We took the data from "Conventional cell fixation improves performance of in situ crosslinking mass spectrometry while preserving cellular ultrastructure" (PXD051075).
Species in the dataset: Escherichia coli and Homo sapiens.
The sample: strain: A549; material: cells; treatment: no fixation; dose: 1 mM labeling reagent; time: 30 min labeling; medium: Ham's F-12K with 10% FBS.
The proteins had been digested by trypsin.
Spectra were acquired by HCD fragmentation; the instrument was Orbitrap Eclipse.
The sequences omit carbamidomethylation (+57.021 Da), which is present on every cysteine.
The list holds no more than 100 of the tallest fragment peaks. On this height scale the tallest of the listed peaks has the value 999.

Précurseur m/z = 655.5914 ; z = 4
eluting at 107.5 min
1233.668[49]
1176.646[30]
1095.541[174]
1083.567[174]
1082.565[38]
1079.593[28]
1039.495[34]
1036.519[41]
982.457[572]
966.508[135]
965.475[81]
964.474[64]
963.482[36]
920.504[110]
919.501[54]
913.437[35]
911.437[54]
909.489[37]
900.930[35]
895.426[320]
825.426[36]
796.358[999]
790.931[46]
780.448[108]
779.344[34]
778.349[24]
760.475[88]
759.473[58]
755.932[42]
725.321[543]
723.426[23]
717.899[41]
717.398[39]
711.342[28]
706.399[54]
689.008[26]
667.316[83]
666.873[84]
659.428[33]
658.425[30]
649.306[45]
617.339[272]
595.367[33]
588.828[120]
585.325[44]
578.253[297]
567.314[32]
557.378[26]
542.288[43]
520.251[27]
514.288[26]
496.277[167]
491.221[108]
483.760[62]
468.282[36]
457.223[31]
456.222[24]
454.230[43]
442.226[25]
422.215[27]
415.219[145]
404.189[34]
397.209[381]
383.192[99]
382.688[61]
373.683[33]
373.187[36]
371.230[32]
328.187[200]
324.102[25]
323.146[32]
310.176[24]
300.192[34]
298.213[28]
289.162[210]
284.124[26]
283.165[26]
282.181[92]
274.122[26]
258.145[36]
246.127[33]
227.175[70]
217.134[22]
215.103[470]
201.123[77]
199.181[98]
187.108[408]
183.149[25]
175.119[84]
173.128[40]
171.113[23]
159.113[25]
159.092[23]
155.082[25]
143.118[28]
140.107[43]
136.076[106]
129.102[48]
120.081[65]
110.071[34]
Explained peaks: y1 = 175.119, y4 = 595.367, y6 = 723.426, y7 = 780.448, y8 = 909.489, y9 = 966.508, y9^2 = 483.760, y10 = 1079.593, y11 = 1176.646, y11^2 = 588.828, y12 = 1233.668, y12^2 = 617.339, y13^2 = 666.873, y14^2 = 717.398, y15^2 = 790.931, b3 = 323.146, b4 = 422.215, b7 = 667.316, b8^2 = 382.688, b9 = 911.437, b9^2 = 456.222, b10 = 1039.495, b10^2 = 520.251, y6-NH3 = 706.399, b7-H2O = 649.306, b8-H2O^2 = 373.683, immonium H = 110.071, immonium F = 120.081, y14^2 13C = 717.899
Match: GQHVTGSPFQFTVGPLGEGGAHK[+56.0262]VR
Match confidence: strong
Theoretical neutral mass: 2618.3354 Da
Intensity explained: 19%
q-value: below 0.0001
Species: Homo sapiens